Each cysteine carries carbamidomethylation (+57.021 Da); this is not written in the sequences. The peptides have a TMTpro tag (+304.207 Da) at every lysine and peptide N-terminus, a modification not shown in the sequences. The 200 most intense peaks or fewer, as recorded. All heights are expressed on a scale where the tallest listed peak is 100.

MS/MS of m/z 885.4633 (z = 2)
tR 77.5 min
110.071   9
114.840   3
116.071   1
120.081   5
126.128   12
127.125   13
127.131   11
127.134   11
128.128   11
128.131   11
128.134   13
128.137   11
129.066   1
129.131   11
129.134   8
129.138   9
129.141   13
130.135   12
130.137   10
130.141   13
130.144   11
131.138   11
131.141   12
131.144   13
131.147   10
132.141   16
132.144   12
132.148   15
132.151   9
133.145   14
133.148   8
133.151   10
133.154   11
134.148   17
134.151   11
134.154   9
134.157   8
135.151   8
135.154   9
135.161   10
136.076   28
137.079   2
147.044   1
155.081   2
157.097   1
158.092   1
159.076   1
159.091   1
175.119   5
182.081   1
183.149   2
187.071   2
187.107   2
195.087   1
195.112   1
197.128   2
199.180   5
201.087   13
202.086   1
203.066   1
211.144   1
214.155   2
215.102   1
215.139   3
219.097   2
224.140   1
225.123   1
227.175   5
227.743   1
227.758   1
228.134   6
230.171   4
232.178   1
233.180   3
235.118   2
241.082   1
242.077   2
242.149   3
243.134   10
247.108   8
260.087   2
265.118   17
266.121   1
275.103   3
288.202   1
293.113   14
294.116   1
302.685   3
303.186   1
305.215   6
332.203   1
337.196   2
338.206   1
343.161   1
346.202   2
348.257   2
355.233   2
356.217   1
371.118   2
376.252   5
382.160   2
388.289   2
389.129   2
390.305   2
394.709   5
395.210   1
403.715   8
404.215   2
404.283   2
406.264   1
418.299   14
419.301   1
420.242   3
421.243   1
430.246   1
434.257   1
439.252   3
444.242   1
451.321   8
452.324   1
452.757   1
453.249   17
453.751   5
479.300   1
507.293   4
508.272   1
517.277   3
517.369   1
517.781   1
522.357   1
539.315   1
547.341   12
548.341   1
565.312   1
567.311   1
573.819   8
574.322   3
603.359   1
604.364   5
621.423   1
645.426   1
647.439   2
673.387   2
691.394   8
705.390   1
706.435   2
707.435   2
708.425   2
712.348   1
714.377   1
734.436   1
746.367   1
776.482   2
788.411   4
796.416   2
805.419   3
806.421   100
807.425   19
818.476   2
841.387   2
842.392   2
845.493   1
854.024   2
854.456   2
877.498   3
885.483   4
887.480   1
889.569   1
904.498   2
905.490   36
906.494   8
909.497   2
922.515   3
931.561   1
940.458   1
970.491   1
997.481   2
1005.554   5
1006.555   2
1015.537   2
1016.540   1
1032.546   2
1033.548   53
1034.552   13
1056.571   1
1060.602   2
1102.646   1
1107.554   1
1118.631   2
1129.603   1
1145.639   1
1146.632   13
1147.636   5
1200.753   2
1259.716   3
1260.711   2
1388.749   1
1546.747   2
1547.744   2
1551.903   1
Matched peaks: y2 219.097 | y3 382.160 | b1 418.299 | b2 547.341 | b3 604.364 | b4 691.394 | b5 806.421 | b6 905.490 | b7 1033.548 | b8 1146.632 | b9 1259.716 | b10 1388.749 | y2-H2O 201.087 | b4-H2O 673.387 | b5-H2O 788.411 | b6-H2O 887.480 | b7-H2O 1015.537 | b8-NH3 1129.603 | a1 390.305 | a6 877.498 | a7 1005.554 | a8 1118.631 | EG-CO internal 159.076 | EG internal 187.071 | DV-CO internal 187.107 | LL-CO internal 199.180 | SD internal 203.066 | QL-CO internal 214.155 | DV internal 215.102 | LE-CO internal 215.139 | LE-H2O internal 225.123 | LL internal 227.175 | VQ internal 228.134 | GSD-H2O internal 242.077 | QL internal 242.149 | LE internal 243.134 | GSD internal 260.087 | EY-CO internal 265.118 | EY-H2O internal 275.103 | EY internal 293.113 | LLE-H2O internal 338.206 | DVQ internal 343.161 | QLL internal 355.233 | LLE internal 356.217 | EGSD internal 389.129 | imm Y 136.076 | intact tag 305.215 | tag reporter 126.128 | tag reporter 127.125 | tag reporter 127.131 | tag reporter 127.134 | tag reporter 128.128 | tag reporter 128.131 | tag reporter 128.134 | tag reporter 128.137 | tag reporter 129.131 | tag reporter 129.134 | tag reporter 129.138 | tag reporter 129.141 | tag reporter 130.135 | tag reporter 130.137 | tag reporter 130.141 | tag reporter 130.144 | tag reporter 131.138 | tag reporter 131.141 | tag reporter 131.144 | tag reporter 131.147 | tag reporter 132.141 | tag reporter 132.144 | tag reporter 132.148 | tag reporter 132.151 | tag reporter 133.145 | tag reporter 133.148 | tag reporter 133.151 | tag reporter 133.154 | tag reporter 134.148 | tag reporter 134.151 | tag reporter 134.154 | tag reporter 134.157 | tag reporter 135.151 | tag reporter 135.154 | tag reporter 135.161 | imm Y iso1 137.079 | EY-CO internal iso1 266.121 | EY internal iso1 294.116 | b1 iso1 419.301 | b2 iso1 548.341 | b5 iso1 807.425 | b6 iso1 906.494 | a7 iso1 1006.555 | b7-H2O iso1 1016.540 | b7 iso1 1034.552 | b8 iso1 1147.636 | b9 iso1 1260.711
Possible peptides: {"LEGSDVQLLEYEA": 0.99}
Explained intensity: 79%
Species: Homo sapiens
Peptide ends: one end was not made by the enzyme

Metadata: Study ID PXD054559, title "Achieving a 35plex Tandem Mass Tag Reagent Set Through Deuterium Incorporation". Origin (species): Homo sapiens. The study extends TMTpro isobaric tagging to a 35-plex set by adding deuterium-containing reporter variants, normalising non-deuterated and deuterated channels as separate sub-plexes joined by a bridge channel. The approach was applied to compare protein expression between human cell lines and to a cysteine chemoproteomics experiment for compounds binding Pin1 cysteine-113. Sample conditions: material: cells. Peptides were produced with trypsin as the protease. Fragmentation by HCD.